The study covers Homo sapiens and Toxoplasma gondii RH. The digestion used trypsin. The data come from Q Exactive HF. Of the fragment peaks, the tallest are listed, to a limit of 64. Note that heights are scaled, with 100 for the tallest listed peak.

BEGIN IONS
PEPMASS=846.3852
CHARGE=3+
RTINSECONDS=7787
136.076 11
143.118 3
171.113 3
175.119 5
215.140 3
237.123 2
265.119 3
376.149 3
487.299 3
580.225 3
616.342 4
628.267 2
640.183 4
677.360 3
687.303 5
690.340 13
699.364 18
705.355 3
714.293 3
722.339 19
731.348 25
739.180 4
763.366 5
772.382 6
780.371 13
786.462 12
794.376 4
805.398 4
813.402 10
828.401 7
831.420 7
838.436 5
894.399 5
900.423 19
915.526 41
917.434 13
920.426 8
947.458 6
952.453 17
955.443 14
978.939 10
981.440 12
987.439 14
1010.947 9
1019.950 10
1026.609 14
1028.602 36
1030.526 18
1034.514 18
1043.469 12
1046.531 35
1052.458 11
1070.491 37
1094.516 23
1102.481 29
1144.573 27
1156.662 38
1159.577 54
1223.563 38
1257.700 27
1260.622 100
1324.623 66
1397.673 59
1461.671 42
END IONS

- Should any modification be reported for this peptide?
  Yes. On the peptide: dioxidation on W14 and oxidation on M15.

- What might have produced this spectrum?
  VAYTEADYYHTELW[Dioxidation]M[Oxidation]EQALR (confidence 90%)

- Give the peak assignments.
  136.08 (Imm-Y), 143.12 (a(2)), 171.11 (b(2)), 175.12 (y(1)), 487.30 (y(4)), 616.34 (y(5)), 722.34 (y(11)-H2O++), 731.35 (y(11)++), 763.37 (y(6)), 894.40 (y(13)++), 955.44 (y(15)-CH4SO++), 978.94 (y(15)-NH3++), 981.44 (y(7)), 987.44 (y(15)++), 1030.53 (y(8)-CH4SO), 1094.52 (y(8)), 1102.48 (y(17)++), 1159.58 (y(9)-CH4SO), 1223.56 (y(9)), 1260.62 (y(10)-CH4SO), 1324.62 (y(10)), 1397.67 (y(11)-CH4SO), 1461.67 (y(11))

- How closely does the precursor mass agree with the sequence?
  Expected m/z 846.3812; deviation +4.8 ppm.

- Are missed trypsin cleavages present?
  No, none.